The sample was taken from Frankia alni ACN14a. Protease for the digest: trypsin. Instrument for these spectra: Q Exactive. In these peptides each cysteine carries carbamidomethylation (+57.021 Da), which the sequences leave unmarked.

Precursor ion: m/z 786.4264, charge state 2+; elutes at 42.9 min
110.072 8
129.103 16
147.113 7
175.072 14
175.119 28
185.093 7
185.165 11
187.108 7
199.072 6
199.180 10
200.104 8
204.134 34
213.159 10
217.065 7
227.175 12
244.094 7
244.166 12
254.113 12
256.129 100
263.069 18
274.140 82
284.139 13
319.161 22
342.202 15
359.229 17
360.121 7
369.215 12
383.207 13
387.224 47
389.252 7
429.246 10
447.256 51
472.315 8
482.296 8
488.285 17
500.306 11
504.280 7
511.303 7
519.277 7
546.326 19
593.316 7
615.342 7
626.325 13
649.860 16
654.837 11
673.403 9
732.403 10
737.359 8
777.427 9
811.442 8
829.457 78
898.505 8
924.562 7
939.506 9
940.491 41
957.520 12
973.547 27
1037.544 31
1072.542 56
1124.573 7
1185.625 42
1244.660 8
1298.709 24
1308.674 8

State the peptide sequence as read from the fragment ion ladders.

The neutral mass is 1570.838 Da for the 2+ precursor at m/z 786.4264.

For the y series, read from the C-terminus and start from water plus a proton (19.018):
y1 147.113: +128.095 = K
y2 204.134: +57.021 = G
y3 319.161: +115.027 = D
y4 447.256: +128.095 = K
y5 546.326: +99.070 = V
y6 732.403: +186.077 = W
y7 829.457: +97.054 = P
y8 957.520: +128.063 = Q
y9 1072.542: +115.022 = D
y10 1185.625: +113.083 = L/I
y11 1298.709: +113.084 = L/I
From the final y ion to the whole peptide (MH+): 273.14 = an open gap

b-ion ladder, read starting at the N-terminus, from a single proton (1.007):
b2 175.072: +174.065 = a gap consistent with S + S
b3 274.140: +99.068 = V
b4 387.224: +113.084 = L/I
b5 500.306: +113.082 = L/I

Reading, N- to C-terminus: [gap 174.065]VLLDQPWVKDGK (unresolved stretches are given as masses). Leu and Ile weigh the same, so both are written L.

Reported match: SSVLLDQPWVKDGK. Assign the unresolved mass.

The gap of 174.065 is SS, calculated 174.064.
Calculated mass 1570.836 Da; observed 1570.838 Da.

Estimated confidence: high, 99%
Fragment ions: y1 at 147.113; y2 at 204.134; y3 at 319.161; y4 at 447.256; y5 at 546.326; y6 at 732.403; y7 at 829.457; y8 at 957.520; y9 at 1072.542; y10 at 1185.625; y10(2+) at 593.316; y11 at 1298.709; y11(2+) at 649.860; b2 at 175.072; b3 at 274.140; b4 at 387.224; b5 at 500.306; y1-18 at 129.103; y2-17 at 187.108; y4-18 at 429.246; y7-18 at 811.442; y8-18 at 939.506; y8-17 at 940.491; b3-18 at 256.129; b4-18 at 369.215; b5-18 at 482.296; a4 at 359.229; a5 at 472.315; prec-18(2+) at 777.427; VL-28 internal at 185.165; LL-28 internal at 199.180; VL internal at 213.159; LL internal at 227.175; DQ internal at 244.094; PW internal at 284.139; LLD internal at 342.202; PWV internal at 383.207; PWVK internal at 511.303; PWVKD internal at 626.325